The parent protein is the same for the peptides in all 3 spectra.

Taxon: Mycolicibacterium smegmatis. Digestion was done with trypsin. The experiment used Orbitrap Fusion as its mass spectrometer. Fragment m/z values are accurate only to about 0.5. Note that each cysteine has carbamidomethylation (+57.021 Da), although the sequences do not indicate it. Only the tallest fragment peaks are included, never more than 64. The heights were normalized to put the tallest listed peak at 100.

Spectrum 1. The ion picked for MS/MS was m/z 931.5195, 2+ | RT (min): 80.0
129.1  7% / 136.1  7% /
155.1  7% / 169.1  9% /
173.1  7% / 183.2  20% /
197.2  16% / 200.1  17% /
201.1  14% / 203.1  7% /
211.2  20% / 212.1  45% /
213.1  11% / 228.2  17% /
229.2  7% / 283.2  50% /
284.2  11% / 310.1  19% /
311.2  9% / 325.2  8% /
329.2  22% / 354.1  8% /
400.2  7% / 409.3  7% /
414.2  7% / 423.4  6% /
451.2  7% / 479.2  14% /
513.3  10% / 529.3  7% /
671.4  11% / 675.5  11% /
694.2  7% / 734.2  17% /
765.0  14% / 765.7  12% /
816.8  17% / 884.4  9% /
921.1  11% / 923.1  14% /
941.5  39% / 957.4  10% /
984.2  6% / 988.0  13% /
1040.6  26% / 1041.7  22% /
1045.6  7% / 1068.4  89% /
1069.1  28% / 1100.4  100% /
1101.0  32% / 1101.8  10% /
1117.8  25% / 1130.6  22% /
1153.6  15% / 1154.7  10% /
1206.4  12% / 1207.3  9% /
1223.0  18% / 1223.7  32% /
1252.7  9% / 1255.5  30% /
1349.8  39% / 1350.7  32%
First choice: VMPNAPVIVGGGVSALAPGR
Probability: 0.99
Interpreted peaks: a2 203.1 | b3-H2O 310.1 | y3 329.2 | y4 400.2 | a4 414.2 | b5 or y5 513.3 | y7 671.4 | y15 2+ 675.5 | y18 2+ 816.8 | y10 884.4 | y11 941.5 | y12 1040.6 | y13 1153.6 | y13 isotope 1154.7 | y14 1252.7 | y15 1349.8 | y15 isotope 1350.7

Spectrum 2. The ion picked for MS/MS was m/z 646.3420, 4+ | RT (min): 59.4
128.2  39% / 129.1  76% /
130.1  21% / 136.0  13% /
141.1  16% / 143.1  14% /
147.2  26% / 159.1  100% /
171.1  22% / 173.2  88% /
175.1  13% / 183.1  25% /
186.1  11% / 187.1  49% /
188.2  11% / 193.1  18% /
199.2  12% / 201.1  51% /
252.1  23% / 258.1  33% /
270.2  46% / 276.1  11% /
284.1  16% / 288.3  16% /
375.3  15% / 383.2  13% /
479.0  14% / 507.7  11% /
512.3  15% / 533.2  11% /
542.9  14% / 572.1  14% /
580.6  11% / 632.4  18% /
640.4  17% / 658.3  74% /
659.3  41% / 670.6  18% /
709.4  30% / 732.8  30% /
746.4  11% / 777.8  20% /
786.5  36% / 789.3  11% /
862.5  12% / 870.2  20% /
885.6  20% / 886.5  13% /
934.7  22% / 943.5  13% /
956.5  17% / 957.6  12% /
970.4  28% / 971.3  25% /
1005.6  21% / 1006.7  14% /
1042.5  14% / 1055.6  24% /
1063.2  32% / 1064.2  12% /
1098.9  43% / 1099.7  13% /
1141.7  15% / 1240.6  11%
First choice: VTSVADAAENAHYVVVAVKPADVEK
Probability: 0.99
Interpreted peaks: y1-H2O 129.1 | imm(Y) 136.0 | y1 147.2 | a2 173.2 | b2-H2O 183.1 | b2 201.1 | y2-H2O 258.1 | b3-H2O 270.2 | y2 276.1 | b3 288.3 | y3 375.3 | y9 2+ 479.0 | y16 3+ 580.6 | y6-H2O 640.4 | y6 658.3 | y6 isotope 659.3 | y13 2+ or y20 3+ 709.4 | y21 3+ 732.8 | y14 2+ 777.8 | y7 786.5 | y16 2+ 870.2 | y8 885.6 | y8 isotope 886.5 | y17 2+ 934.7 | y9 956.5 | y9 isotope 957.6 | y18 2+ 970.4 | y19 2+ 1005.6 | y10 1055.6 | y20 2+ 1063.2 | y21 2+ 1098.9

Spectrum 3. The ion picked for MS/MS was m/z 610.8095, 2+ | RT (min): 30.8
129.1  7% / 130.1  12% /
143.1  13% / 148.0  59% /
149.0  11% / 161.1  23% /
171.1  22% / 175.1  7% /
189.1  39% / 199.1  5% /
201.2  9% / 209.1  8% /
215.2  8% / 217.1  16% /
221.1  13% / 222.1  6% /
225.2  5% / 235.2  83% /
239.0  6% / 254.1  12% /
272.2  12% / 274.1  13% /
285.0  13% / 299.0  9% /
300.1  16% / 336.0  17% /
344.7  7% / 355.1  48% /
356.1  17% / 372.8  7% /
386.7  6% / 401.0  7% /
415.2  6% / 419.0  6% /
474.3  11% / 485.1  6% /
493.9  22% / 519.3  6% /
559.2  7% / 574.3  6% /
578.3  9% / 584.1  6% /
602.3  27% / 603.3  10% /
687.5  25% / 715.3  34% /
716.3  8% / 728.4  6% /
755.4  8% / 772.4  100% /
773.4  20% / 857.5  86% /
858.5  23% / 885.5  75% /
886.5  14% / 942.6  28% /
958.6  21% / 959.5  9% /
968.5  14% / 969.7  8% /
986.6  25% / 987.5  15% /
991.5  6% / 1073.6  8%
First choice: TRSEQLGITSE
Probability: 0.99
Interpreted peaks: y1-H2O 130.1 | y1 148.0 | y2-H2O 217.1 | y2 235.2 | y3 336.0 | b7 2+ 386.7 | b4 474.3 | b9 2+ 493.9 | a5 574.3 | b5 602.3 | b5 isotope 603.3 | b6 715.3 | b6 isotope 716.3 | b7-NH3 755.4 | b7 772.4 | b7 isotope 773.4 | a8 857.5 | b8 885.5 | b8 isotope 886.5 | a9 958.6 | b9-H2O 968.5 | b9-H2O isotope 969.7 | b9 986.6 | b9 isotope 987.5 | b10 1073.6

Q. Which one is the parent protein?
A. Pyrroline-5-carboxylate reductase (proC, I7F763).

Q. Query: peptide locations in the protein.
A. VTSVADAAENAHYVVVAVKPADVEK (51-75), VMPNAPVIVGGGVSALAPGR (121-140), TRSEQLGITSE (276-286).

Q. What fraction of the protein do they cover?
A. Of the 286 residues in the protein, the peptides cover 56, or 20%.